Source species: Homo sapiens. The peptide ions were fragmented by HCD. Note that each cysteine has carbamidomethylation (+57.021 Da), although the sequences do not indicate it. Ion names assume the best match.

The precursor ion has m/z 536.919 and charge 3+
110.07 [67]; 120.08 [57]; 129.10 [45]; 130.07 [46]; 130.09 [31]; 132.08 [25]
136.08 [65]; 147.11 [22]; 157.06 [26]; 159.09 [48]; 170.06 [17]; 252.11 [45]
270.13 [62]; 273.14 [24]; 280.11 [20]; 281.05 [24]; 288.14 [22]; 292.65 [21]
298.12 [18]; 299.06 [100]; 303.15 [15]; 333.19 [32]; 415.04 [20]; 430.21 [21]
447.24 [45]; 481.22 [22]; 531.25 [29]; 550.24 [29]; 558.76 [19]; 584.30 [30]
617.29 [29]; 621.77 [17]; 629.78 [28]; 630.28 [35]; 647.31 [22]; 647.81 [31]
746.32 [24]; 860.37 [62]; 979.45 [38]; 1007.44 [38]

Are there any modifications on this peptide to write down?
No modifications to list.

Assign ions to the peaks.
y1 147.11; y2 333.19; y3 447.24; y4 584.30; y4^2+ 292.65; y9^2+ 647.31; y1-18 129.10; y1-17 130.09; y3-17 430.21; b2-18 298.12; b4-18 617.29; b5-18 746.32; b6-18 860.37; b7-18 1007.44; b9-18^2+ 629.78; a2 288.14; internal-HN 252.11; immonium H 110.07; immonium F 120.08; immonium Y 136.08; immonium W 159.09; b9-18^2+ M+1 630.28; y9^2+ M+1 647.81

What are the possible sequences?
EWYRENFHNWK - 0.99

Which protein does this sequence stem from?
dTDP-D-glucose 4,6-dehydratase (TGDS, O95455), residues 329 to 339.

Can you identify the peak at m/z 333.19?
m/z: 333.19 | Ion: y2 | Description: the last 2 residues (WK), charge 1+